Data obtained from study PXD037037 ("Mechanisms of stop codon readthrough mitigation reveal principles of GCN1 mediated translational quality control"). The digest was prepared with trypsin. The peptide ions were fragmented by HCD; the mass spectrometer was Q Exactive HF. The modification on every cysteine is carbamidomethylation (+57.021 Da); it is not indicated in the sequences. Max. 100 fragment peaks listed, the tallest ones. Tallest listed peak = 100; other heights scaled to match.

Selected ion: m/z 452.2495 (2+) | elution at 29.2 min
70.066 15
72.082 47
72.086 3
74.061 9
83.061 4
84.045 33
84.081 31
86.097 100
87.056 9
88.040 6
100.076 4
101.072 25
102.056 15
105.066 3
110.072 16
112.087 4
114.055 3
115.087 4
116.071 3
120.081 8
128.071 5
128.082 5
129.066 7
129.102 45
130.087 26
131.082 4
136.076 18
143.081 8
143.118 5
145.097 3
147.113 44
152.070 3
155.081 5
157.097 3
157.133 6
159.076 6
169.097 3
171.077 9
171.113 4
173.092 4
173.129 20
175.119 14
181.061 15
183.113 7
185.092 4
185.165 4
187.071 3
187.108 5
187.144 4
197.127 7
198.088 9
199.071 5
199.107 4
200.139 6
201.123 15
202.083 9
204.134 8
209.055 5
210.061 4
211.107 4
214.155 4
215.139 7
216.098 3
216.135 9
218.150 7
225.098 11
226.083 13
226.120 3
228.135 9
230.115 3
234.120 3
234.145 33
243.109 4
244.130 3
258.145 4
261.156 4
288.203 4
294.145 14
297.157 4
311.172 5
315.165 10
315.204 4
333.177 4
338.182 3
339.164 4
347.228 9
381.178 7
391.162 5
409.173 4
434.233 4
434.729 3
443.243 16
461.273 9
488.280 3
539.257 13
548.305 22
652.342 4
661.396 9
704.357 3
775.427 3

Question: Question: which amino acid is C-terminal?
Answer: Lysine, i.e. K.

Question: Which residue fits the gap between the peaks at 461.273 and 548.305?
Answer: Subtraction gives 87.032, which matches the residue mass of serine (S) (87.032).

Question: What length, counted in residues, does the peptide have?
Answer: Residues: 8.

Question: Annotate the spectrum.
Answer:
- y1 +K, 147.113
- y2 +S, 234.145
- y3 +L, 347.228
- y4 +N, 461.273
- y5 +S, 548.305
- y7 +NL, 775.427
- b2 +QN, 243.109
- y1-H2O, 129.102
- y1-NH3, 130.087
- y2-H2O, 216.135
- b2-H2O, 225.098
- b2-NH3, 226.083
- b3-H2O, 338.182
- b3-NH3, 339.164
- b5-H2O, 539.257
- b6-H2O, 652.342
- a1, 101.072
- p-H2O++, 443.243
- int(NLS-H2O), 297.157
- int(NLS), 315.165
- immonium Q-NH3, 84.045
- immonium K-NH3, 84.081
- immonium L/I, 86.097
- immonium N, 87.056

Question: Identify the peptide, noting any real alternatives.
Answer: {"QNLSNLSK": "99%"}

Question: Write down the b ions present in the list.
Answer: b2.